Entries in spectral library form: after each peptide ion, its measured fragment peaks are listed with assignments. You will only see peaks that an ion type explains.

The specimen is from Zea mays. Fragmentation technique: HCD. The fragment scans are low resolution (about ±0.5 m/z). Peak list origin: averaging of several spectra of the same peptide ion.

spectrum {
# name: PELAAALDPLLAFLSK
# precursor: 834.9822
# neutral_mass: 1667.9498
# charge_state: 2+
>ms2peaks
199.14 ... 56 a2
234.24 ... 19 y2
329.29 ... 5 y3-H2O
482.33 ... 30 b5
483.28 ... 7 b5 iso1
525.38 ... 18 a6
565.42 ... 28 y5
678.54 ... 16 y6
781.52 ... 20 b8
888.67 ... 100 y8
1003.67 ... 37 y9
1004.60 ... 18 y9 iso1
1116.77 ... 34 y10
1117.81 ... 20 y10 iso1
1187.77 ... 42 y11
1258.84 ... 36 y12
1259.80 ... 21 y12 iso1
1329.90 ... 24 y13
1330.85 ... 18 y13 iso1
}
Match probability: 99%